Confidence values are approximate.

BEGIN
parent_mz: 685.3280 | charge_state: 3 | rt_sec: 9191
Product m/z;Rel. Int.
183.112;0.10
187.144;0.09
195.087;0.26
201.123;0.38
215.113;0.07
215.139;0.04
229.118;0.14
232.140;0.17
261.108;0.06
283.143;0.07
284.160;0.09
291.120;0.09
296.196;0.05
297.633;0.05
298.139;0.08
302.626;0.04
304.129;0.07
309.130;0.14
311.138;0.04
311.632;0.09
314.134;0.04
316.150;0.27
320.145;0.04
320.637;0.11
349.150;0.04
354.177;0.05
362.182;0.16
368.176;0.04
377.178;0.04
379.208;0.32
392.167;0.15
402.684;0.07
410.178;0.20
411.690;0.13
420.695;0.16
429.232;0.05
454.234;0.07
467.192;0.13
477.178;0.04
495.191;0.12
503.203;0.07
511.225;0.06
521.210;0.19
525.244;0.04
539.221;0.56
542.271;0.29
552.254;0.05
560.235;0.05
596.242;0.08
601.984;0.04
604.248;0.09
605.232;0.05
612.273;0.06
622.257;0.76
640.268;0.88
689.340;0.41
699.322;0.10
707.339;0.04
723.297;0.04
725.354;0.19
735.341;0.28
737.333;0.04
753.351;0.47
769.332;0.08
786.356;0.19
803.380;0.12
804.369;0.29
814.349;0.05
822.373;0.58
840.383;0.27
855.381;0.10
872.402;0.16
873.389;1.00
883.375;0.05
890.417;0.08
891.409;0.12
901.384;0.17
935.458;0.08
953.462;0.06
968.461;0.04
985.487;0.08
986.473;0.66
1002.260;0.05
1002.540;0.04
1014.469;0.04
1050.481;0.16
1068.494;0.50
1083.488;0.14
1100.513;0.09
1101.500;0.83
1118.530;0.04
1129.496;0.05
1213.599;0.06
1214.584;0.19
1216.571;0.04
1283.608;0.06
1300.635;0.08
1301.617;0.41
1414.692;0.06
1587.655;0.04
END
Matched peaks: none made
ID: none found
Observed mass: 2052.962 Da

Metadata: The analysed material came from Chlorobaculum tepidum TLS. Experimental condition: material: whole cell lysate; time: 20 hours post incubation. Protease for the digest: trypsin. The method of fragmentation was HCD.